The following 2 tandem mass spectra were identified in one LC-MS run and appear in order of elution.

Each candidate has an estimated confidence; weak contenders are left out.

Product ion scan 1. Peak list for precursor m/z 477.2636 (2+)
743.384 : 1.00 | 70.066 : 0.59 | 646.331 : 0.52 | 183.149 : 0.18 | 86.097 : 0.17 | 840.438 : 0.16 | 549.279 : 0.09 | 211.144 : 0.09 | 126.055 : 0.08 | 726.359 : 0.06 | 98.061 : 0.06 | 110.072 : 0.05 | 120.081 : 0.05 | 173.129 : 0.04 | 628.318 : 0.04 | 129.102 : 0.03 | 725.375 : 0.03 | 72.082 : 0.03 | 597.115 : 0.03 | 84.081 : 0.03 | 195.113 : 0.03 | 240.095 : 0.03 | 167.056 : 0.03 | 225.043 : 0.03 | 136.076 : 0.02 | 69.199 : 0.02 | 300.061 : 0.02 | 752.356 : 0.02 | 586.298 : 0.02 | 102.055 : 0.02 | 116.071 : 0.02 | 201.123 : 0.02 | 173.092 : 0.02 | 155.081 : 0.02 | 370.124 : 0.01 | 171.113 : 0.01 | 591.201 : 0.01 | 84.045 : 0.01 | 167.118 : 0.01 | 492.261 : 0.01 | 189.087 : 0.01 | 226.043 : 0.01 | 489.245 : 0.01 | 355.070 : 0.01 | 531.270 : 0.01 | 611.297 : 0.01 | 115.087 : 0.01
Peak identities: 116.071 (y1 +P); 492.261 (y4 +YGR); 549.279 (y5 +G); 646.331 (y6 +P); 743.384 (y7 +P); 840.438 (y8 +P); 211.144 (b2 +LP); 98.061 (y1-H2O); 726.359 (y7-NH3); 183.149 (a2); 155.081 (internal PG); 167.118 (internal PP-CO); 195.113 (internal PP); 531.270 (internal PGYGR); 628.318 (internal PPGYGR); 70.066 (immonium P); 86.097 (immonium L/I); 136.076 (immonium Y)
Suggested sequence: LPPPGYGRP [98%]
Monoisotopic mass: 952.5131 Da
Precursor error: -0.4 ppm
Taxon: Homo sapiens

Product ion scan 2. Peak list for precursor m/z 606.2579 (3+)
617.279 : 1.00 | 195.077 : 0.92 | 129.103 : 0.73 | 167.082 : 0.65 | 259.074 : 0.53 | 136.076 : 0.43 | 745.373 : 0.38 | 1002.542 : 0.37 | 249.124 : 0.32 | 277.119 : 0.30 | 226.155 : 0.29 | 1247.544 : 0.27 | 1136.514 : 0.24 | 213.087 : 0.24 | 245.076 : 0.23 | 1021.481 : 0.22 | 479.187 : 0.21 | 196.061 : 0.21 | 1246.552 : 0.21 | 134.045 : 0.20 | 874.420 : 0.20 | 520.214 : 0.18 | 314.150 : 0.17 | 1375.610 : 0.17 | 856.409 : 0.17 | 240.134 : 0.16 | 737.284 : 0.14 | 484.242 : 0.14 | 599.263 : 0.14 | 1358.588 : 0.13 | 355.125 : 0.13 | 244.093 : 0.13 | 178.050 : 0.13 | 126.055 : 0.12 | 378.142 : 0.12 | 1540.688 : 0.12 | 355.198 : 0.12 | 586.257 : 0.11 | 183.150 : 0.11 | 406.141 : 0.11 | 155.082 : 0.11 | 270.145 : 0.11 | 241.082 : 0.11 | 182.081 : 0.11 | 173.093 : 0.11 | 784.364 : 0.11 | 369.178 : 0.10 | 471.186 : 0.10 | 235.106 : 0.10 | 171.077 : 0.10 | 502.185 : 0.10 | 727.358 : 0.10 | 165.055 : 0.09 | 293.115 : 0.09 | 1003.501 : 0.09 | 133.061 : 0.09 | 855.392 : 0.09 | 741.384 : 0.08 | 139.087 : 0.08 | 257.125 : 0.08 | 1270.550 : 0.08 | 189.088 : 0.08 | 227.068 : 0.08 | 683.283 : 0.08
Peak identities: 134.045 (y1 +D); 617.279 (y5); 745.373 (y6 +K); 874.420 (y7 +E); 1021.481 (y8 +F); 1136.514 (y9 +D); 1540.688 (y12 +FEQ); 245.076 (y2-H2O); 599.263 (y5-H2O); 727.358 (y6-H2O); 856.409 (y7-H2O); 1246.552 (y10-H2O); 1247.544 (y10-NH3); 1375.610 (y11-H2O); 213.087 (b2-CH4SO); 259.074 (b2-H2O); 406.141 (b3-H2O); 355.198 (internal EKP); 484.242 (internal PKEE)
Suggested sequence: EM(+15.99)FEQDFEKPKEED [99%]
Monoisotopic mass: 1815.7509 Da
Precursor error: +0.5 ppm
Taxon: Homo sapiens

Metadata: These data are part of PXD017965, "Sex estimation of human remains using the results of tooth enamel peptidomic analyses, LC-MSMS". Sample: Homo sapiens. Sample conditions: material: tooth enamel (archaeological remains). Digestion enzyme: none used. Tandem mass spectra were obtained on Q Exactive.